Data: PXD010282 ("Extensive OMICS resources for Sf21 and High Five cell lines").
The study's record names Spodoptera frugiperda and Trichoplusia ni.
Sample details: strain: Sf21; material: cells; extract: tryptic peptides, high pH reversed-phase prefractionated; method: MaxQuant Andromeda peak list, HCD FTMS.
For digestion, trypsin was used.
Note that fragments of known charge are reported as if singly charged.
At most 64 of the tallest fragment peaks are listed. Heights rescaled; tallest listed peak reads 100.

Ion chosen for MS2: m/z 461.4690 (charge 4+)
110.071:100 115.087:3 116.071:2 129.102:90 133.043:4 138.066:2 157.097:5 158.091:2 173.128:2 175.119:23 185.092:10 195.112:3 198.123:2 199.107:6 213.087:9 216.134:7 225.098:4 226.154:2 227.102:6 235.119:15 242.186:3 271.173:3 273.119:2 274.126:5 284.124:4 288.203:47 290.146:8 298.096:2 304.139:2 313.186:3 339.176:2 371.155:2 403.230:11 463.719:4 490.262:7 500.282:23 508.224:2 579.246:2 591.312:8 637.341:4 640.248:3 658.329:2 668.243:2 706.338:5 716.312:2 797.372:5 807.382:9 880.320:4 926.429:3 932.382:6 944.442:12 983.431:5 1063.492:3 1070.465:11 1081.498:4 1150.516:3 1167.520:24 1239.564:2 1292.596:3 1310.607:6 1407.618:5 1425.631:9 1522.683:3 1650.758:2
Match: HPSKPEPSGEC(+57.02)HPDLR - 0.99
Modified residues: carbamidomethylation on C11 | Molecular formula: C77H119N25O26S | Calculated mass: 1841.8479 Da | Error: -0.5 ppm | Intensity explained: 59% | Bonds covered: 10 of 15 | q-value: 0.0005 | Order not shown by the fragments: H1-P2, S3-E6, G9-E10
Assignments:
110.071 100 imm. H
115.087 3 ?
116.071 2 ?
129.102 90 ?
133.043 4 imm. C(cam)
138.066 2 ?
157.097 5 int(PS-CO)
158.091 2 y1-NH3
173.128 2 ?
175.119 23 y1
185.092 10 int(PS)
195.112 3 ?
198.123 2 int(SK-H2O)
199.107 6 int(PE-CO)
213.087 9 int(PD)
216.134 7 int(SK)
225.098 4 ?
226.154 2 int(KP)
227.102 6 int(PE)
235.119 15 b2
242.186 3 ?
271.173 3 y2-NH3
273.119 2 ?
274.126 5 ?
284.124 4 ?
288.203 47 y2
290.146 8 ?
298.096 2 int(C(+57.02)H)
304.139 2 b3-H2O
313.186 3 int(PSK)
339.176 2 ?
371.155 2 int(EPSG)
403.230 11 y3
463.719 4 ?
490.262 7 ?
500.282 23 y4
508.224 2 ?
579.246 2 ?
591.312 8 ?
637.341 4 y5
640.248 3 ?
658.329 2 b6-H2O
668.243 2 int(PSGEC(+57.02)H)
706.338 5 ?
716.312 2 ?
797.372 5 y6
807.382 9 ?
880.320 4 ?
926.429 3 ?
932.382 6 ?
944.442 12 ?
983.431 5 y8
1063.492 3 ?
1070.465 11 y9
1081.498 4 ?
1150.516 3 ?
1167.520 24 y10
1239.564 2 ?
1292.596 3 ?
1310.607 6 ?
1407.618 5 ?
1425.631 9 ?
1522.683 3 ?
1650.758 2 ?